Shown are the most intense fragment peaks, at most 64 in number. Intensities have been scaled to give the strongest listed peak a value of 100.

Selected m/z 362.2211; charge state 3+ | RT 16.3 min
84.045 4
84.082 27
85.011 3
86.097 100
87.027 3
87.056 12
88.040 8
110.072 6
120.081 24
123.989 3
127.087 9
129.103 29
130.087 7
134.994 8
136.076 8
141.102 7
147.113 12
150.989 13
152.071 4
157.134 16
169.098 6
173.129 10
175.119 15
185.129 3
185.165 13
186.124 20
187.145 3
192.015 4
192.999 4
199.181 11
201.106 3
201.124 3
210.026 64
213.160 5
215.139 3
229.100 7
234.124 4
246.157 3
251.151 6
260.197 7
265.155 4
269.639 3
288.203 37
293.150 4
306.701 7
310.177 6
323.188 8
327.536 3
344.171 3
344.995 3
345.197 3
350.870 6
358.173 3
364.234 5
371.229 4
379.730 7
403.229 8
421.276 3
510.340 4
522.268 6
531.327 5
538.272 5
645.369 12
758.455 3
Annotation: 84.082 = K-NH3 immonium, 86.097 = L/I immonium, 87.056 = a1, 88.040 = D immonium, 175.119 = y1, 186.124 = a2, 288.203 = y2, 310.177 = b3-NH3, 323.188 = y5++, 358.173 = internal-NKD, 379.730 = y6++, 403.229 = y3, 531.327 = y4, 645.369 = y5, 758.455 = y6
Proposed peptide: NVLINKDIR, probability 99%
Mods: none
Precursor mass error: +1.3 ppm
Explained intensity: 42%
Bond coverage: 6 of 8
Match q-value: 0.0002
Protein: Calreticulin (Calr, P14211)
Taxon: Mus musculus
Measured neutral mass: 1083.641 Da
Order not fixed by the main ion series: N1-L3

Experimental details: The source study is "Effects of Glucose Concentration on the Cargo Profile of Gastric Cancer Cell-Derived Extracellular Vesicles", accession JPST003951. Species of origin: Mus musculus. The sample: strain: GAN-KP gastric cancer cells; material: extracellular vesicles from conditioned medium. Proteolysis: trypsin. Acquisition was done on Q Exactive.